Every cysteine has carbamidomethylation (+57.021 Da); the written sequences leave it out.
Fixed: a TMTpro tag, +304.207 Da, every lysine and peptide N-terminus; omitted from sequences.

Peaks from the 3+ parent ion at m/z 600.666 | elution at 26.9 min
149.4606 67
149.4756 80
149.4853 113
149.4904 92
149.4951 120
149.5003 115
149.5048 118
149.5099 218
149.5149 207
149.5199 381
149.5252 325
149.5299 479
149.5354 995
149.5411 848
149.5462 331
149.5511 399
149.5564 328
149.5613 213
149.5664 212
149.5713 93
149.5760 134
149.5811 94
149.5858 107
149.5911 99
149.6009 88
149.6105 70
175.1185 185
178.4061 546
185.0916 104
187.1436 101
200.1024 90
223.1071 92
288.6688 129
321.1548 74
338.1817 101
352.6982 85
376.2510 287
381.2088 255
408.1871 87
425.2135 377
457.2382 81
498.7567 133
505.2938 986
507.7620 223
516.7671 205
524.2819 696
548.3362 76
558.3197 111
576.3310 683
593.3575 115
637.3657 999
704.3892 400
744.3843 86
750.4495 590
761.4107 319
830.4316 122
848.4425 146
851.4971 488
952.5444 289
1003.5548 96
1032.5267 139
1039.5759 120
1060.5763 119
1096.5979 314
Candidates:
- AEAQGSTTLLVSYR	very strong, 99%
Mods: only the fixed ones
Chemical formula: C72[13C]7H131N19[15N]2O26
Theoretical neutral mass: 1798.9750 Da
Cleavages seen: 13 of 13
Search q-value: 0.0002
Organism: Homo sapiens
Interpreted peaks:
  175.1185 y1+
  200.1024 internal AQ
  321.1548 y2-NH3+
  338.1817 y2+
  376.2510 b1+
  408.1871 y3-NH3+
  425.2135 y3+
  505.2938 b2+
  524.2819 y4+
  548.3362 a3+
  558.3197 b3-H2O+
  576.3310 b3+
  637.3657 y5+
  704.3892 b4+
  744.3843 b5-NH3+
  750.4495 y6+
  761.4107 b5+
  830.4316 b6-H2O+
  848.4425 b6+
  851.4971 y7+
  952.5444 y8+
  1032.5267 b8-H2O+
  1039.5759 y9+
  1096.5979 y10+

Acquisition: The specimen is from Homo sapiens. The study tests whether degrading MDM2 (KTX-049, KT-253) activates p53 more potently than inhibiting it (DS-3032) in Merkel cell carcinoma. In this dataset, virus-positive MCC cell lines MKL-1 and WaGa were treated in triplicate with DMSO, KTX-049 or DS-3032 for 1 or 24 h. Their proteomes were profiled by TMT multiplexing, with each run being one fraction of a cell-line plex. Cells lysed in 8 M urea/EPPS, reduced (TCEP), alkylated (iodoacetamide), methanol-chloroform precipitated, trypsin digested, TMT labelled and fractionated; analysed on Orbitrap Fusion Lumos. The protein sample was treated with trypsin for digestion. The mass spectrometer used was Orbitrap Fusion Lumos, with HCD as the fragmentation method.